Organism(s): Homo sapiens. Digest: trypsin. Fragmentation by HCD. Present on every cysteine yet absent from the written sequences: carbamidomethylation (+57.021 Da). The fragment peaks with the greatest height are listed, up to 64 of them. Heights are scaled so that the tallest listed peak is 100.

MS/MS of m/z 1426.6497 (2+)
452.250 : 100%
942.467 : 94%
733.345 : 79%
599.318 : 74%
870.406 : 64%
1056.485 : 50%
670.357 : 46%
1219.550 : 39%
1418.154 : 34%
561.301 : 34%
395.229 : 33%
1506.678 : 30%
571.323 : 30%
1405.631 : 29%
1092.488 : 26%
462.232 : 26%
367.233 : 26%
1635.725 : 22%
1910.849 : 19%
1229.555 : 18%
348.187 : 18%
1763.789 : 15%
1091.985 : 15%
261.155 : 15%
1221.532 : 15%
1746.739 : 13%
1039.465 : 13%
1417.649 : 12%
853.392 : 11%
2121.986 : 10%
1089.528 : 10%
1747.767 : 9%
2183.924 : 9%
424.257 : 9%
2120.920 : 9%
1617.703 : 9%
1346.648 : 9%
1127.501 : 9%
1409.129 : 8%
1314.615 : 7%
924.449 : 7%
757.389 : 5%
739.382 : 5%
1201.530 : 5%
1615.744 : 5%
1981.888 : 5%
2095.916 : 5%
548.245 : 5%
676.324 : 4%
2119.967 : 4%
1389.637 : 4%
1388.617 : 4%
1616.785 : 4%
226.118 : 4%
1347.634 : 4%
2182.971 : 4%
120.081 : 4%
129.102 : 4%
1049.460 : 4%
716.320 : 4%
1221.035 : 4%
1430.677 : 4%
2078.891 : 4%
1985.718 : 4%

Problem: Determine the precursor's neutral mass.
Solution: 2851.285 Da, obtained as 2 × (m/z − 1.00728).

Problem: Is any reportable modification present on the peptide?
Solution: Yes, record cyclisation to pyroglutamate on the N-terminus.

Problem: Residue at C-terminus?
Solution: It is lysine (K).

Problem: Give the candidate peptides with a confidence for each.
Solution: [-17.0265]-QLGLGFASNAFQETWYWHGDVNSNK
Posterior probability: 0.99

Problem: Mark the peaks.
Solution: b5 452.250, b10 942.467, y7 733.345, b6 599.318, y8 870.406, y9 1056.485, b7 670.357, y10 1219.550, precursor-NH3(2+) 1418.154, y5 561.301, b4 395.229, y12 1506.678, a6 571.323, y11 1405.631, y18(2+) isotope 1092.488, y4 462.232, a4 367.233, y13 1635.725, y15 1910.849, y21(2+) 1229.555, y3 348.187, y14 1763.789, y18(2+) 1091.985, y2 261.155, y14-NH3 1746.739, y9-NH3 1039.465, precursor-H2O(2+) 1417.649, b11 1089.528, a5 424.257, y13-H2O 1617.703, b13 1346.648, y19(2+) 1127.501, y23(2+) 1314.615, b10-H2O 924.449, b8 757.389, b8-H2O 739.382, y10-H2O 1201.530, b15-H2O 1615.744, y16 1981.888, y17 2095.916, y6 676.324, b18 2119.967, y11-NH3 1388.617, y18 2182.971, Imm-F 120.081, y1-H2O 129.102, y7-NH3 716.320, y21-NH3(2+) 1221.035, y17-NH3 2078.891